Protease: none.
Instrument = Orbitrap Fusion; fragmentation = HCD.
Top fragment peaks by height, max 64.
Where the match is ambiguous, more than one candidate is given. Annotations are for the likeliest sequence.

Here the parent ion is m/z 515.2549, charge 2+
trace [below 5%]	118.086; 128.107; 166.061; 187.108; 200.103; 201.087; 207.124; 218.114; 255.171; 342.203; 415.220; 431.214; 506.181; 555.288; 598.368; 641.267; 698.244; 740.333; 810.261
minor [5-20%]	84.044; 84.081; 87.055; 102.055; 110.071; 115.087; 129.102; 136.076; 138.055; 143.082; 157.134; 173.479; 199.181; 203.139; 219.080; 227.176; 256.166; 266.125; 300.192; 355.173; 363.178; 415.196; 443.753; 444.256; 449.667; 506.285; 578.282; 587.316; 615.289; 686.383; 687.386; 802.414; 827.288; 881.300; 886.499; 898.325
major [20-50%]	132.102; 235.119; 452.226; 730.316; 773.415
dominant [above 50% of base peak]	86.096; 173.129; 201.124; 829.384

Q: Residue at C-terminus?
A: It is alanine (A).

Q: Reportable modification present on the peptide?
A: None to report.

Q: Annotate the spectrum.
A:
- 84.044: immonium Q-17
- 86.096: immonium L/I
- 110.071: immonium H
- 136.076: immonium Y
- 173.129: a2
- 200.103: y2-18
- 201.087: y2-17
- 201.124: b2
- 207.124: int PH-28
- 218.114: y2
- 235.119: int PH
- 266.125: int HQ
- 300.192: b3
- 355.173: y3
- 363.178: int PHQ
- 415.196: y7^2
- 415.220: b4
- 452.226: y4
- 578.282: b5
- 615.289: y5
- 730.316: y6
- 829.384: y7

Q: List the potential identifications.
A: SLVDYPHQA
Confidence: secure

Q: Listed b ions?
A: b2, b3, b4 and b5.